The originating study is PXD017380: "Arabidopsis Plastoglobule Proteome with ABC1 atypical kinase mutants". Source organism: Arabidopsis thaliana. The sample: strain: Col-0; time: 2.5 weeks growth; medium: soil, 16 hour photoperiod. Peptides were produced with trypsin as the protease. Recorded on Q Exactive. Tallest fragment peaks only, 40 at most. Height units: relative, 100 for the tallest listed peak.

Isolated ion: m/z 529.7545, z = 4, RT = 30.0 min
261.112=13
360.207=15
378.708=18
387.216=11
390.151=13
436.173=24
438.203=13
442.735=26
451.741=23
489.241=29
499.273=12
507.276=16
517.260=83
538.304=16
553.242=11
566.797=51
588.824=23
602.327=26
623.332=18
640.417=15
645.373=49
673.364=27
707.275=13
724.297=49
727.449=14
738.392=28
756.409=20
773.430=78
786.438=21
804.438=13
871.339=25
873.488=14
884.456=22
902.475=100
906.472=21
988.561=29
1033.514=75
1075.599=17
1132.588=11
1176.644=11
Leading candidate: LM(+15.99)EYGNM(+15.99)LVMEQENVKR
Conf.: 0.99
Modifications: oxidation on M2 and oxidation on M7
Chemical formula: C88H146N24O30S3
Calculated monoisotopic mass: 2114.9799 Da
Matched intensity: 65%
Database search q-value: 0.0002
Precursor neutral mass: 2114.989 Da
Explained peaks:
261.112=13 <n/a>
360.207=15 <n/a>
378.708=18 <y6-NH3++>
387.216=11 <y6++>
390.151=13 <n/a>
436.173=24 <n/a>
438.203=13 <n/a>
442.735=26 <y7-H2O++>
451.741=23 <y7++>
489.241=29 <b4-CH4SO>
499.273=12 <n/a>
507.276=16 <n/a>
517.260=83 <y8++>
538.304=16 <n/a>
553.242=11 <b4>
566.797=51 <y9++>
588.824=23 <n/a>
602.327=26 <n/a>
623.332=18 <y10++>
640.417=15 <n/a>
645.373=49 <y5>
673.364=27 <n/a>
707.275=13 <b6-NH3>
724.297=49 <b6>
727.449=14 <n/a>
738.392=28 <n/a>
756.409=20 <y6-NH3>
773.430=78 <y6>
786.438=21 <n/a>
804.438=13 <n/a>
871.339=25 <b7>
873.488=14 <n/a>
884.456=22 <y7-H2O>
902.475=100 <y7>
906.472=21 <n/a>
988.561=29 <n/a>
1033.514=75 <y8>
1075.599=17 <n/a>
1132.588=11 <y9>
1176.644=11 <n/a>